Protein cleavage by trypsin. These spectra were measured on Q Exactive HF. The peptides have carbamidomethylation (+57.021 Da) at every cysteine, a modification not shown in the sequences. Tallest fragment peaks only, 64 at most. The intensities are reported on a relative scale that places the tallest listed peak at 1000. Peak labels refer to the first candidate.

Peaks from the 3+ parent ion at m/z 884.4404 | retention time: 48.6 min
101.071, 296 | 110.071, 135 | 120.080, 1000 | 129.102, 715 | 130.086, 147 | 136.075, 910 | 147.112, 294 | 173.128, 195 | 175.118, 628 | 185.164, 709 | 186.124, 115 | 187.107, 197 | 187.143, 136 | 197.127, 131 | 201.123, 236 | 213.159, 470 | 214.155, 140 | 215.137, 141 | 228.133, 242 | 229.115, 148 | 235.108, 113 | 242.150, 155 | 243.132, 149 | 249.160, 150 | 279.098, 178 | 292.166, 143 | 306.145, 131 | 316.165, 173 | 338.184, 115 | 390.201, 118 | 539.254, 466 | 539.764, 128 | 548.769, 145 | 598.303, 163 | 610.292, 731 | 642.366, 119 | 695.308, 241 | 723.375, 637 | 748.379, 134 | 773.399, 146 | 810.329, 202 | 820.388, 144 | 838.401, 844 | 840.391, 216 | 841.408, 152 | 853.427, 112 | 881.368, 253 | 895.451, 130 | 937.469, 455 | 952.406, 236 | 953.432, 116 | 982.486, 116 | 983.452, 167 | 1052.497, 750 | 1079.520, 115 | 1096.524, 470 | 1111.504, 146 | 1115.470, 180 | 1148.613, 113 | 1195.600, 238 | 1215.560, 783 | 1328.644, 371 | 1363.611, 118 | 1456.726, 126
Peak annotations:
y1 175.118
y2 338.184
y4 539.254
y5 610.292
y6 723.375
y7 838.401
y8 937.469
y9 1052.497
y10 1215.560
y11 1328.644
b2 213.159
b6 748.379
b7 895.451
b8 982.486
b9 1096.524
b9²⁺ 548.769
b10 1195.600
b10²⁺ 598.303
y7-H2O 820.388
b9-H2O²⁺ 539.764
a2 185.164
internal-DI-CO 201.123
internal-QL-CO 214.155
internal-VQ 228.133
internal-DI 229.115
internal-FS 235.108
internal-QL 242.150
internal-YD 279.098
internal-YK 292.166
imm Q 101.071
imm F 120.080
imm Y 136.075
Match: LVYKEDFSNVQLYDVDIASNYR (99%)
Formula: C120H179N29O39; Monoisotopic mass: 2650.2915 Da; Error: +3.0 ppm; Share of listed intensity explained: 68%; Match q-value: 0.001